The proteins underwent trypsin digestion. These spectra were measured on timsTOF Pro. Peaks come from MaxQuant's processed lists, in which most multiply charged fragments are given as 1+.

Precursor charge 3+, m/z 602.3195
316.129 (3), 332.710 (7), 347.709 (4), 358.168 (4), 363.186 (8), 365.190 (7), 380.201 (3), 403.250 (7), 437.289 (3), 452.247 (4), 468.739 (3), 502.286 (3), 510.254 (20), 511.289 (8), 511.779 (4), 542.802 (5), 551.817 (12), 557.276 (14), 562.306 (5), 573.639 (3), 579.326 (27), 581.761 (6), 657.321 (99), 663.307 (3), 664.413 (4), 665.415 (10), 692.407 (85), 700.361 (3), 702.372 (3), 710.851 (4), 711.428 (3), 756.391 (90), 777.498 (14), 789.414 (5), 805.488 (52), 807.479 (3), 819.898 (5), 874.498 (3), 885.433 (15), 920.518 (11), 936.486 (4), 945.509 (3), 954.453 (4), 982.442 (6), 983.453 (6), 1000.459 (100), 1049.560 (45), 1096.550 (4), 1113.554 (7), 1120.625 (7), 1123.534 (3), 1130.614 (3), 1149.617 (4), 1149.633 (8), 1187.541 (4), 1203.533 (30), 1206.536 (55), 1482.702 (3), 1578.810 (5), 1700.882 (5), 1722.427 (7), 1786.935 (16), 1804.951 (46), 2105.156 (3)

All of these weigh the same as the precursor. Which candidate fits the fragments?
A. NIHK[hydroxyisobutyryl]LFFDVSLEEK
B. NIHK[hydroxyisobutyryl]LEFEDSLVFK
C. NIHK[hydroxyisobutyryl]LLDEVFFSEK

Answer: C

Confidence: highly likely
Peak labels: 363.186 is y3 | 365.190 is b3 | 403.250 is b6++ | 452.247 is b7-NH3++ | 510.254 is y4 | 557.276 is y9++ | 579.326 is b4 | 657.321 is y5 | 664.413 is a5 | 692.407 is b5 | 756.391 is y6 | 777.498 is a6 | 789.414 is y12++ | 805.488 is b6 | 885.433 is y7 | 920.518 is b7 | 982.442 is y8-H2O | 983.453 is y8-H2O M+1 | 1000.459 is y8 | 1049.560 is b8 | 1113.554 is y9 | 1130.614 is b9-H2O | 1804.951 is parent